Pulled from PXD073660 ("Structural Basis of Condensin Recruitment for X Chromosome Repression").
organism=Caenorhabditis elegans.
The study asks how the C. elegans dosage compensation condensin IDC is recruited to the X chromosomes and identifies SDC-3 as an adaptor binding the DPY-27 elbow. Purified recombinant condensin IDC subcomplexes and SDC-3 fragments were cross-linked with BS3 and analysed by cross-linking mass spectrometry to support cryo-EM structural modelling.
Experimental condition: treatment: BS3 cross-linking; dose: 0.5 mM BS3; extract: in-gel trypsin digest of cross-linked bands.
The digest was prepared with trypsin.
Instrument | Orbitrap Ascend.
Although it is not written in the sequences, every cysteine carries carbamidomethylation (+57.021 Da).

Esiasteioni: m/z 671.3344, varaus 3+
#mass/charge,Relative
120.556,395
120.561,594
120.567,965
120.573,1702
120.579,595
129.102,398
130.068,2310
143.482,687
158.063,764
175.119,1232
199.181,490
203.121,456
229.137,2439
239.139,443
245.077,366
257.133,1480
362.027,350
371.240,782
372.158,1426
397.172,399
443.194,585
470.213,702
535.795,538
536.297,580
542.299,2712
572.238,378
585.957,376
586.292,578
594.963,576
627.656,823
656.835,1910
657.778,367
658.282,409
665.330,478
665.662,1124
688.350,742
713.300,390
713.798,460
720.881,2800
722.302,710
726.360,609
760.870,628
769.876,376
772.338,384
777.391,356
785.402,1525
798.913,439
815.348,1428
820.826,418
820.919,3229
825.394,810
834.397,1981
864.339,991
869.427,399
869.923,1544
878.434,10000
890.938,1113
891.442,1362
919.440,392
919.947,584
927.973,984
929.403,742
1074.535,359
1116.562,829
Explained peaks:
- y1, 175.119
- y3, 371.240
- y9 2+, 542.299
- y11 2+, 656.835
- y12 2+, 720.881
- y13 2+, 785.402
- y14 2+, 820.919
- y15 2+, 878.434
- y15 3+, 585.957
- y16 2+, 927.973
- b1, 158.063
- b2, 257.133
- b3, 372.158
- b4, 443.194
- b5, 572.238
- b8, 929.403
- b16 2+, 919.440
- y15-H2O 2+, 869.427
- a1, 130.068
- a2, 229.137
- precursor-H2O 3+, 665.330
- precursor-NH3 3+, 665.662
- y15 3+ 13C, 586.292
- b16 2+ 13C, 919.947
Likeliest peptide: (+26.02)-MVDAEKNDANIREEPVR
Probability correct: 85%
Mods: an acetaldehyde adduct on the N-terminus
Monoisotopic mass: 2010.9793 Da
From protein: Condensin complex subunit 1 (dpy-28, Q9U2M1)
Protein positions: 1055-1071
Species: Caenorhabditis elegans
Neutral mass: 2010.981 Da
Order not fixed by the main ion series: N7-D8, A9-E14, P15-V16